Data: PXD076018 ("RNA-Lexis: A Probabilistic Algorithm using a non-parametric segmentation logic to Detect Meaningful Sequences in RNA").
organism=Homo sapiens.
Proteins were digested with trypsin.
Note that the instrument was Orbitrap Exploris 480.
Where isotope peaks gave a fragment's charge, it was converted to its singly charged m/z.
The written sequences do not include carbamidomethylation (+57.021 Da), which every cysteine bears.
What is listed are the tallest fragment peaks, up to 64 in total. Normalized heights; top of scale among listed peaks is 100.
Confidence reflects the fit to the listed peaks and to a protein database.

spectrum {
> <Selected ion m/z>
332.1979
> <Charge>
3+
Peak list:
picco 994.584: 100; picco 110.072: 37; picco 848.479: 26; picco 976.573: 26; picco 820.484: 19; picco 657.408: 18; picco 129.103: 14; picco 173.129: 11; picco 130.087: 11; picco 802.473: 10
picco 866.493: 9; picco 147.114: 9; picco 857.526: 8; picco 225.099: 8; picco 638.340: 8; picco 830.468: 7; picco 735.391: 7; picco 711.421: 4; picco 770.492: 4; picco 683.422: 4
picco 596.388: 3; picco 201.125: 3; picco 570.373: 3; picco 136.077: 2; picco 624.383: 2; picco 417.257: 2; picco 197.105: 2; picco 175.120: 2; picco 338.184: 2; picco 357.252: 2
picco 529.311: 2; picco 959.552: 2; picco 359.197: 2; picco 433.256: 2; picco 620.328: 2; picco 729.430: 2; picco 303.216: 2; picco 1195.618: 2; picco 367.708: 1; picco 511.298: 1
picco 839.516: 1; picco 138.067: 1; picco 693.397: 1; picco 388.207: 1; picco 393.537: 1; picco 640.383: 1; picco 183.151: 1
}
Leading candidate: HSLSGRPLK
Est. probability: 99%
Mods: none
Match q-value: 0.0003
Species: Homo sapiens
Interpreted peaks: 147.114 is y1, 357.252 is y3, 570.373 is y5, 657.408 is y6, 770.492 is y7, 857.526 is y8, 225.099 is b2, 338.184 is b3, 638.340 is b6, 735.391 is b7, 848.479 is b8, 129.103 is y1-18, 130.087 is y1-17, 640.383 is y6-17, 839.516 is y8-18, 620.328 is b6-18, 359.197 is b7-18^2+, 830.468 is b8-18, 197.105 is a2, 820.484 is a8, 994.584 is parent, 173.129 is SL-28 internal, 201.125 is SL internal, 110.072 is imm H